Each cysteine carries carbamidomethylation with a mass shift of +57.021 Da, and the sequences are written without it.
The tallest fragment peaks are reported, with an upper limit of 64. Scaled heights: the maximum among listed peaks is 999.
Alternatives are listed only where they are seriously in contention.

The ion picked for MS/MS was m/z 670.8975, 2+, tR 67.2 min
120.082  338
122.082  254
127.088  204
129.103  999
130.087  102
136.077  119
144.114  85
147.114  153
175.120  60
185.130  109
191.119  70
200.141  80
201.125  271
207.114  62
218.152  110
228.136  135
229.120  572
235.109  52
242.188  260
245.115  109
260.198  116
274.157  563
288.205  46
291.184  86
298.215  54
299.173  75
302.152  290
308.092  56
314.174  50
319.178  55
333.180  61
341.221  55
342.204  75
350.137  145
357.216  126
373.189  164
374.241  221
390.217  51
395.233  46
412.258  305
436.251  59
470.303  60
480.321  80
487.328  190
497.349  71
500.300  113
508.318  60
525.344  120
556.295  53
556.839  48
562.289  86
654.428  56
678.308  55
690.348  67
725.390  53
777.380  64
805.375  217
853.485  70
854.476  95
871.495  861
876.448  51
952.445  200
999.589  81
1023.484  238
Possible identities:
* VEIKPTGEINLK [almost certain, 99%]
Modifications: none | Formula: C60H105N15O19 | Calculated mass: 1339.7711 Da | Bonds covered: 7 of 11 | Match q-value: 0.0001 | Protein: Vitellogenin domain-containing protein (IscW_ISCW004526, B7PH02) | Position in protein: 763-774 | Organism: Ixodes scapularis | Neutral mass: 1339.780 Da | Residues whose order the peaks leave open: V1-E2, P5-E8
Labelled peaks:
129.103  y1-H2O
130.087  y1-NH3
147.114  y1
201.125  a2
229.120  b2
242.188  y2-H2O
260.198  y2
341.221  internal-INL
342.204  b3
357.216  y3-NH3
374.241  y3
436.251  y8++
470.303  b4
487.328  y4
500.300  y9++
556.839  y10++
853.485  y8-H2O
854.476  b8
871.495  y8
999.589  y9

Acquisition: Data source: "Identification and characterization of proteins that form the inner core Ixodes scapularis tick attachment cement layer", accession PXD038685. Organisms in this study: Ixodes scapularis and Oryctolagus cuniculus. The sample: extract: urea protein extract, trypsin digest. The digesting enzyme was trypsin. Instrument = Q Exactive HF.